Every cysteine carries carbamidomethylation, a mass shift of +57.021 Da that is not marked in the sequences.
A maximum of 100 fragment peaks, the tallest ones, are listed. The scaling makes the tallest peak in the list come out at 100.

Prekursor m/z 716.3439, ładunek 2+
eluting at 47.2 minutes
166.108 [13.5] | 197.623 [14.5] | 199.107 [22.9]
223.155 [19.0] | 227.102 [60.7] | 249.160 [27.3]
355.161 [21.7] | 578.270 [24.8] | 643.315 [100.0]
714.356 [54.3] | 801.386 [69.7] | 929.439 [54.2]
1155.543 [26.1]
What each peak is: 643.315 y5; 714.356 y6; 801.386 y7; 929.439 y8; 1155.543 y10; 578.270 y10++; 249.160 a2; 199.107 internal PE-CO; 227.102 internal PE; 355.161 internal PEQ
Leading candidate: YLPEQSAPEQNR [90%]
Modified residues: none | Chemical formula: C61H94N18O22 | Matched intensity: 91% | Bond coverage: 5 of 11 | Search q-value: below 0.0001 | Source protein: Protein ApaG (apaG, Q9I5U6) | Residues: 16-27 | Protein's organism: Pseudomonas aeruginosa | Neutral mass: 1430.673 Da

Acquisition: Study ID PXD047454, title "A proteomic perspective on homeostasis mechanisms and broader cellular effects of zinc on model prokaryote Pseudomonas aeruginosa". Derived from Pseudomonas aeruginosa PAO1. Experimental condition: material: cells; medium: M9 minimal medium; time: 16 h (mid-log phase). The enzyme used for digestion was trypsin. Spectra from Q Exactive.